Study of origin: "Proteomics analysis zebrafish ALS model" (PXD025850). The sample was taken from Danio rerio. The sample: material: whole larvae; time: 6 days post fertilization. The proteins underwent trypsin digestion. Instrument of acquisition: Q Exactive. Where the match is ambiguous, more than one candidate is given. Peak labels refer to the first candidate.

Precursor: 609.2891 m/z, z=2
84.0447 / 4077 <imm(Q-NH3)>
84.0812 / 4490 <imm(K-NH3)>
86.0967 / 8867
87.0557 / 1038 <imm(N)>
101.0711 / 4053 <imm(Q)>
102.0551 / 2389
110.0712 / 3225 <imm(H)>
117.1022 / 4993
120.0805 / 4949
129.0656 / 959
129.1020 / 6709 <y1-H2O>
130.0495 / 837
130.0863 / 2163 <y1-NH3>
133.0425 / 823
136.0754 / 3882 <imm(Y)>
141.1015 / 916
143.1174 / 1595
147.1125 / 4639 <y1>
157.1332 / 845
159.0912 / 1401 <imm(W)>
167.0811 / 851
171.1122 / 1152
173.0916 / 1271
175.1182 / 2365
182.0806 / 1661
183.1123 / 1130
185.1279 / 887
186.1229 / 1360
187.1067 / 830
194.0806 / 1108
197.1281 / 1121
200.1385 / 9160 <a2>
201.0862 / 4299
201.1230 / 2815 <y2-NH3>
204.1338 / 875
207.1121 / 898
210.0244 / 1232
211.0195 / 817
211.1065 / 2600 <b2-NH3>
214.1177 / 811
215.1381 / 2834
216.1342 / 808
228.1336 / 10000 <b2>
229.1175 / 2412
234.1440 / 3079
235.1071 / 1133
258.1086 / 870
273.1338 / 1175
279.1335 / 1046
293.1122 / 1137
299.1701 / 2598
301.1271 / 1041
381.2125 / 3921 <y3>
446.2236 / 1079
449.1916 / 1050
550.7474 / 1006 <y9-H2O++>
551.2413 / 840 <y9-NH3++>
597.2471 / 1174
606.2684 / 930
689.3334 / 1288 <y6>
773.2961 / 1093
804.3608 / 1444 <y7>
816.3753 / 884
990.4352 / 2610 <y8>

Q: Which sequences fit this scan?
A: VQWDGNHYAK, 99%